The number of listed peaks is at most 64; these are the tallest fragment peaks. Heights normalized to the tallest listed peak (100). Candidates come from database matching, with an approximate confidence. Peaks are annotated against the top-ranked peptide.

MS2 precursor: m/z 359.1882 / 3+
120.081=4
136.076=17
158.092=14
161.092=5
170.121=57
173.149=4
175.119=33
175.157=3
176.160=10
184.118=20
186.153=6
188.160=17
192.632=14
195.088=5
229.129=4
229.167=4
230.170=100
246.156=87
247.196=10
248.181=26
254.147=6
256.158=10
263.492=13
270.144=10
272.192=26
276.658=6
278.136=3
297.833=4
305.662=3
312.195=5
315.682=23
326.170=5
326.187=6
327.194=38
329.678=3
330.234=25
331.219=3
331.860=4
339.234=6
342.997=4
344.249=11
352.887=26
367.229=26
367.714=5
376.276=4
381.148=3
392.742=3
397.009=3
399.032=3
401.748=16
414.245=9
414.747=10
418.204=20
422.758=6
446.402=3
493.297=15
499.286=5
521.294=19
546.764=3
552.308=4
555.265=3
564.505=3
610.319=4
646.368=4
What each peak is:
175.119: y1 +R
246.156: y2 +A
418.204: y4 +GD
555.265: y5 +H
278.136: y5++
521.294: b2 +(tmt)-QY
329.678: b3++ +H
158.092: y1-NH3
229.129: y2-NH3
330.234: a1
493.297: a2
136.076: Y immonium
230.170: intact tag
Top hit: (tmt)-QYHGDAR
Estimated probability: 85%
Theoretical neutral mass: 1074.5409 Da; Intensity explained: 40%

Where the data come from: The sample was obtained from Homo sapiens. Digestion enzyme: trypsin. The mass spectrometer used was Q Exactive, with HCD as the fragmentation method.